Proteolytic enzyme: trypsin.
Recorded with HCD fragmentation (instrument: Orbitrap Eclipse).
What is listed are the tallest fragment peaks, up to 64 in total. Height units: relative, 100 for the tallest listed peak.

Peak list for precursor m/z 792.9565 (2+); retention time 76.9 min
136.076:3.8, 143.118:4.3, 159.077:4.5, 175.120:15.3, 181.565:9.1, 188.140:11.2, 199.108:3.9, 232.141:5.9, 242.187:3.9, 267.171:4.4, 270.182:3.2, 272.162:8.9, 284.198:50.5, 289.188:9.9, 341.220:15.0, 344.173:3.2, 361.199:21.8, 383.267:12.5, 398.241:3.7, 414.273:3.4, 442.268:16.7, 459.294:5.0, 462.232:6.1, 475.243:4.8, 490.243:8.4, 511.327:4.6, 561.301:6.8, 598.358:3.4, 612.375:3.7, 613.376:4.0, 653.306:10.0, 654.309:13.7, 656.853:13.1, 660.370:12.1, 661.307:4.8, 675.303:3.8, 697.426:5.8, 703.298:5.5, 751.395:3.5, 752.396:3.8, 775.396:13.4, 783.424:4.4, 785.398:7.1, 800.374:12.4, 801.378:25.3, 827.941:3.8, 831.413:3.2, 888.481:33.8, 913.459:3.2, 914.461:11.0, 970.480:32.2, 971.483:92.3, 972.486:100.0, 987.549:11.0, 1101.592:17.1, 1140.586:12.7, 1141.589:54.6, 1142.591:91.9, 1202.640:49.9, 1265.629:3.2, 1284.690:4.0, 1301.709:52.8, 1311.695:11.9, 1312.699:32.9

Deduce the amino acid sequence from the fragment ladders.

Precursor: m/z 792.9565; charge: 2+; neutral mass: 1583.898 Da.

With water plus a proton (19.018) as the starting point, the y ladder from the C-terminus reads:
y1 175.120: +156.102 = R
y2 232.141: +57.021 = G
y4 462.232: +230.091 = tentatively E + T, or M + V, order unknown
y5 561.301: +99.069 = V
y6 660.370: +99.069 = V
y7 775.396: +115.026 = D
y8 888.481: +113.085 = L/I
y9 987.549: +99.068 = V
y10 1101.592: +114.043 = N
y11 1202.640: +101.048 = T
y12 1301.709: +99.069 = V
Final y -> MH+: 283.20 = a stretch of undetermined residues

b series, N-terminal residue first, counted from a proton (1.007):
b(n) 284.198: +283.191 = a stretch of undetermined residues
b(n) 383.267: +99.069 = V
b(n) 598.358: +215.091 = tentatively N + T, or Q + S, order unknown
b(n) 697.426: +99.068 = V

Partial sequence: (283.191 Da)VTNVLDVV(230.091 Da)GR. Mass does not tell L from I, so L stands for either.

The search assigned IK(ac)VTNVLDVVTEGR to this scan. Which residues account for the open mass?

283.191 = IK(ac) (calculated 283.190)
230.091 = TE (calculated 230.090)
The whole peptide comes to 1583.888 Da, against 1583.898 measured.

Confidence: strong
Runners-up: (ac)-IKVTNVLDVVTEGR - very weak
Assigned peaks for the first candidate: 1301.709 = y(12), 284.198 = b(2), 1202.640 = y(11), 888.481 = y(8), 1101.592 = y(10), 175.120 = y(1), 775.396 = y(7), 383.267 = b(3), 660.370 = y(6), 987.549 = y(9), 561.301 = y(5), 462.232 = y(4), 232.141 = y(2), 697.426 = b(6), 267.171 = b(2)-17, 143.118 = immonium K(ac), 1284.690 = y(12)-17, 598.358 = b(5)